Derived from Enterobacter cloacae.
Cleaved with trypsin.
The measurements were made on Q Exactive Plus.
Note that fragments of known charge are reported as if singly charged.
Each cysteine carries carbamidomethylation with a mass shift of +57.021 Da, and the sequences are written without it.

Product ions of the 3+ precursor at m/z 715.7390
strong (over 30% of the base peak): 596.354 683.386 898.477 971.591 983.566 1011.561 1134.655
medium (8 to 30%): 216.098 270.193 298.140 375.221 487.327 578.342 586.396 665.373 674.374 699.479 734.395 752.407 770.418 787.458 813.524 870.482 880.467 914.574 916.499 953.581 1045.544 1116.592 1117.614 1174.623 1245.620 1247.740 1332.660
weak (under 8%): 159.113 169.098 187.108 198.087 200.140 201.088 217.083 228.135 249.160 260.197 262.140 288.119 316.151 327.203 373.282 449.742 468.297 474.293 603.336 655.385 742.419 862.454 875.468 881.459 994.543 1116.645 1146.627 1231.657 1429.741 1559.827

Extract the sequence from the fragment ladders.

Neutral mass 2144.195 Da (precursor m/z 715.7390, 3+).

We read the y series from the C-terminus, starting from water plus a proton (19.018):
y2 260.197: +241.179 = a gap (could be K + L/I, in either order)
y3 373.282: +113.085 = L/I
y4 487.327: +114.045 = N
y5 586.396: +99.069 = V
y6 699.479: +113.083 = L/I
y7 813.524: +114.045 = N
y8 914.574: +101.050 = T
y9 971.591: +57.017 = G
y10 1134.655: +163.064 = Y
y11 1247.740: +113.085 = L/I
From the final y ion to the full peptide (MH+): 897.46 = an unassigned stretch

The b ladder begins at 1.007 (a proton) and is read from the N-terminus:
b2 270.193: +269.186 = a gap (could be L/I + R, in either order)
b4 468.297: +198.104 = a gap (could be P + T, in either order)
b5 596.354: +128.057 = Q
b6 683.386: +87.032 = S
b7 770.418: +87.032 = S
b8 898.477: +128.059 = Q
b9 1011.561: +113.084 = L/I
b10 1174.623: +163.062 = Y
b11 1231.657: +57.034 = G
b? 1559.827: +328.170 = an unassigned stretch

Together the steps give [269.186 Da][198.104 Da]QSSQLYGTNLVNL[241.179 Da], with each open stretch written as its mass. Leu and Ile weigh the same, so both are written L.

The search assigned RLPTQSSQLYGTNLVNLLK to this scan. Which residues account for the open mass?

- RL: calculated 269.185, observed 269.186
- PT: calculated 198.100, observed 198.104
- LK: calculated 241.179, observed 241.179
Calculated mass 2144.195 Da; observed 2144.195 Da.

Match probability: 0.99
Peak assignments: 260.20 = y_2; 373.28 = y_3; 487.33 = y_4; 586.40 = y_5; 699.48 = y_6; 813.52 = y_7; 914.57 = y_8; 971.59 = y_9; 1134.66 = y_10; 1247.74 = y_11; 270.19 = b_2; 468.30 = b_4; 596.35 = b_5; 683.39 = b_6; 770.42 = b_7; 898.48 = b_8; 449.74 = b_8^2+; 1011.56 = b_9; 1174.62 = b_10; 1231.66 = b_11; 1559.83 = b_14; 953.58 = y_9-18; 1116.65 = y_10-18; 578.34 = b_5-18; 665.37 = b_6-18; 752.41 = b_7-18; 880.47 = b_8-18; 881.46 = b_8-17; 994.54 = b_9-17; 742.42 = a_7; 870.48 = a_8; 983.57 = a_9; 1146.63 = a_10; 198.09 = int. QS-18; 200.14 = int. NL-28; 216.10 = int. QS; 228.14 = int. NL; 327.20 = int. NLV